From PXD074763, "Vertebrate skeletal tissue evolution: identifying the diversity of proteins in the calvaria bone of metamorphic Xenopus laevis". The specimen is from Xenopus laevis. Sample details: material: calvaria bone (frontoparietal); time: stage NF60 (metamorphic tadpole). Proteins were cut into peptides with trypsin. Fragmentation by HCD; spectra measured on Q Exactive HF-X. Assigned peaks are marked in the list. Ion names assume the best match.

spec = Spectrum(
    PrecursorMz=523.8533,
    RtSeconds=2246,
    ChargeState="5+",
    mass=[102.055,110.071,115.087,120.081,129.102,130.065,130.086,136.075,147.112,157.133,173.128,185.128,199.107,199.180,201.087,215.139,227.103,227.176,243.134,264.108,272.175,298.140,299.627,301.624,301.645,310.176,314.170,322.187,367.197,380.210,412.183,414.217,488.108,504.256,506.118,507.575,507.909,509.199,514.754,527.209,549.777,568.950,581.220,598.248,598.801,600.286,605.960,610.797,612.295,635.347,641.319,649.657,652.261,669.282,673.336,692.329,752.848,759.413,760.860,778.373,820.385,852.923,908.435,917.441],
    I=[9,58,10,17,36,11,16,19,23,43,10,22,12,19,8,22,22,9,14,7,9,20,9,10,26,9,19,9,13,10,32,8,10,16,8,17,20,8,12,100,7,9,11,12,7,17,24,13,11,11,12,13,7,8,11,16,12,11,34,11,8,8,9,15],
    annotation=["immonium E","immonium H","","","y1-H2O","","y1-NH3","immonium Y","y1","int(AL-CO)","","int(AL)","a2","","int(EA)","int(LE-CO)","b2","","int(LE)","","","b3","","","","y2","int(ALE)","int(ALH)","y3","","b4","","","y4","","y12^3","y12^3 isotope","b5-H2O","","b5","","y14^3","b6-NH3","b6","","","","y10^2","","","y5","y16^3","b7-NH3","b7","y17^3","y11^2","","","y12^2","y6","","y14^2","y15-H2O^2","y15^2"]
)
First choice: PEANDAALEALHYINTNHHHGYK
Confidence: secure, 99%
Modified residues: none
Monoisotopic mass: 2614.2313 Da
Matched intensity: 72%
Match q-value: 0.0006
Termini: one end was not made by the enzyme
Order taken from the database: P1-E2, A10-L11, I14-N17